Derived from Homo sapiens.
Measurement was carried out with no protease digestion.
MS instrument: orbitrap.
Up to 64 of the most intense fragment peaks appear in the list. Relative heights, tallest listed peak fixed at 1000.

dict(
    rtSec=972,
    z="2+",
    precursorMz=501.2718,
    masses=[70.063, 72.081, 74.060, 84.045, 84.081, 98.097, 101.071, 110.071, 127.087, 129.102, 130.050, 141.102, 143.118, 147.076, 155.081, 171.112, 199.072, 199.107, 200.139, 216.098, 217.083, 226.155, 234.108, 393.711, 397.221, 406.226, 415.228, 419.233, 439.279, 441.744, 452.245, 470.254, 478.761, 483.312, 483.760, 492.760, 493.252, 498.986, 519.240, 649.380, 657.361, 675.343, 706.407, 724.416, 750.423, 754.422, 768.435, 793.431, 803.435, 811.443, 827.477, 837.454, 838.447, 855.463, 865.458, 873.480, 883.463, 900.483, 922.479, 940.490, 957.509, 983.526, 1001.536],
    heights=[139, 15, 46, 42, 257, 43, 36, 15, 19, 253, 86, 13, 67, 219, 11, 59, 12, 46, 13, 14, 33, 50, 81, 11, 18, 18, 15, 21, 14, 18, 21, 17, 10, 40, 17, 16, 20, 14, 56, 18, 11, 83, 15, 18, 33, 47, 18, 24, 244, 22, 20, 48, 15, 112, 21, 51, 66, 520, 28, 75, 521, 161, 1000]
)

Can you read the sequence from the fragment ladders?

The neutral mass calculated from the precursor m/z 501.2718 and charge 2+ is 1000.529 Da.

From the C-terminus, the y series, with water plus one proton (19.018) as its origin:
y1 147.076: +128.058 = Q
y2 234.108: +87.032 = S
y(n) 519.240: +285.132 = a gap (could be E + R, or V + W, in either order)
y(n) 675.343: +156.103 = R
y(n) 803.435: +128.092 = K
y(n) 900.483: +97.048 = P
Gap from the last y ion to MH+: 101.05 = T

Starting from a proton (1.007), the b series reads from the N-terminus:
b2 199.107: +198.100 = a gap (could be P + T, in either order)
b(n) 768.435: +569.328 = residues left unassigned
b(n) 855.463: +87.028 = S
Beyond the last b ion, up to the whole peptide (MH+, less water): 128.06 = Q

Sequence with mass gaps: TPKR(285.132 Da)SQ.

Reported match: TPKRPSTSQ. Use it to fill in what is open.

285.132 Da is PST, whose residues add up to 285.132.
The peptide's calculated mass is 1000.530 Da.

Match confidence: firm
Fragment matches: immonium P at 70.063, a1 at 74.060, immonium Q-NH3 at 84.045, immonium K-NH3 at 84.081, immonium Q at 101.071, y1-NH3 at 130.050, y1 at 147.076, a2 at 171.112, b2 at 199.107, y2-H2O at 216.098, y2-NH3 at 217.083, internal-PK at 226.155, y2 at 234.108, y7-NH3(2+) at 393.711, b8-H2O(2+) at 419.233, y8-H2O(2+) at 441.744, p-NH3(2+) at 492.760, y5 at 519.240, b6-H2O at 649.380, y6 at 675.343, b7-H2O at 750.423, b7 at 768.435, y7 at 803.435, a8 at 827.477, b8-H2O at 837.454, b8-NH3 at 838.447, b8 at 855.463, y8-NH3 at 883.463, y8 at 900.483, p at 1001.536